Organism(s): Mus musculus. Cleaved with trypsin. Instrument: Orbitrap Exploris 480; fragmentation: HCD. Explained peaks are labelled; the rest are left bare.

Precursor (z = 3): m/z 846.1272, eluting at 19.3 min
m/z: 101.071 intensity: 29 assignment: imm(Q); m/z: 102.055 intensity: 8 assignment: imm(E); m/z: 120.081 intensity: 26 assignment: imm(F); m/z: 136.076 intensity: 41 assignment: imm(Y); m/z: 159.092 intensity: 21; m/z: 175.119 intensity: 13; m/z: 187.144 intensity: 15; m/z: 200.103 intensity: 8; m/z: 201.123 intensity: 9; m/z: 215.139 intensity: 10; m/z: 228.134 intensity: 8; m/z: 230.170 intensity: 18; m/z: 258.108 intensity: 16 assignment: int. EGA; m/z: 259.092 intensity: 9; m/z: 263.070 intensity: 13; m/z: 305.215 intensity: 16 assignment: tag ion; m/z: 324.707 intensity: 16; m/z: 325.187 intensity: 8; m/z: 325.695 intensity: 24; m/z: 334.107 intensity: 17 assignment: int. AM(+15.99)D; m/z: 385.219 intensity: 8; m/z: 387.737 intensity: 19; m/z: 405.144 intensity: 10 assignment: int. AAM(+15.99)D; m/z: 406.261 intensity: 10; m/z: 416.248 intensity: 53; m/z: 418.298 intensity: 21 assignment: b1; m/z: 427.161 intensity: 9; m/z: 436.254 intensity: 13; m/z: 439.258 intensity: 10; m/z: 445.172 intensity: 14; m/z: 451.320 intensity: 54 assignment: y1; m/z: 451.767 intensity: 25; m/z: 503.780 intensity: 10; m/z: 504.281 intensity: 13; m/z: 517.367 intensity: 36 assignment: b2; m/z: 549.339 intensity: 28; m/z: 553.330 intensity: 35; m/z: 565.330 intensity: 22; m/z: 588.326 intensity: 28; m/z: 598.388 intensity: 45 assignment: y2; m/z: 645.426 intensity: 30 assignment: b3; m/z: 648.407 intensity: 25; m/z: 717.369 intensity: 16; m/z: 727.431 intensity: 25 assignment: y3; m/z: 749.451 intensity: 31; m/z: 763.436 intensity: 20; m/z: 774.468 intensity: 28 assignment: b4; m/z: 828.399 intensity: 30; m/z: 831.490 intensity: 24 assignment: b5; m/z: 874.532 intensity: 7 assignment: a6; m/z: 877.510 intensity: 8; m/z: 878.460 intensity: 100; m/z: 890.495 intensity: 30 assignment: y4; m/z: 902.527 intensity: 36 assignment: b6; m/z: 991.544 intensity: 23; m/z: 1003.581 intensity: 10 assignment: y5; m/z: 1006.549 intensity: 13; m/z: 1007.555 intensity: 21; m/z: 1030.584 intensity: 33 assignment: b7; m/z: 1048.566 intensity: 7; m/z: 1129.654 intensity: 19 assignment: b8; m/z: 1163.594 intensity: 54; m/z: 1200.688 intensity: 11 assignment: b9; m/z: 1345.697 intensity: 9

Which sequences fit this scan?
#1 (+304.21)-LVQEGAQVAAM(+15.99)DLYEFK(+304.21), firm